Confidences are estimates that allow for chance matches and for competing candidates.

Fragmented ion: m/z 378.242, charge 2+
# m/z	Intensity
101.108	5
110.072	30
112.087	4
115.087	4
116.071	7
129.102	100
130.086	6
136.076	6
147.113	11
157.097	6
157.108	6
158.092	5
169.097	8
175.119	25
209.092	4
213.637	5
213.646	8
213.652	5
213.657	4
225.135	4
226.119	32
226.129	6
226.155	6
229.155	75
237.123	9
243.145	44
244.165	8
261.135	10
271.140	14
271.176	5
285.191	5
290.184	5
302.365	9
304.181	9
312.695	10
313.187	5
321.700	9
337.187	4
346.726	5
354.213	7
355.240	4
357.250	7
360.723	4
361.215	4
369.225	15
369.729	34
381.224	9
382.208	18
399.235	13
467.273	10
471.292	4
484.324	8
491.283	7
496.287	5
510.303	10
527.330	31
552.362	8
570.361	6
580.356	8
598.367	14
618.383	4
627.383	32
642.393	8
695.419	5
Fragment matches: y2+ at 229.155 | y3+ at 357.250 | y4+ at 471.292 | y5+ at 570.361 | y6+ at 627.383 | b3+ at 285.191 | b4+ at 399.235 | b5+ at 527.330 | b6++ at 312.695 | b2-NH3+ at 169.097 | b4-H2O+ at 381.224 | b4-NH3+ at 382.208 | b5-NH3+ at 510.303 | b6-NH3++ at 304.181 | a1+ at 101.108 | prec-NH3++ at 369.729 | int GVN at 271.140
Sequence: KGVNKPL [high, 99%]
Molecular formula: C34H62N10O9 | Explained intensity: 36% | Cleavages seen: 6 of 6 | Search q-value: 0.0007 | Observed mass: 754.469 Da | Order not fixed by the main ion series: none

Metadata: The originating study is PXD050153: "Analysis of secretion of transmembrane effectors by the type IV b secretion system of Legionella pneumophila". The sample was taken from Legionella pneumophila. The study asks how transmembrane-domain effectors of Legionella pneumophila are secreted by the type IVb (Dot/Icm) secretion system. Bacterial crude membranes were separated on a sucrose density gradient into 12 fractions, and fractions were analysed by in-gel digestion and LC-MS/MS to profile effector localisation. Some inner membrane samples were urea-extracted before analysis. Protease used: trypsin. How were the spectra acquired? On Q Exactive, using HCD.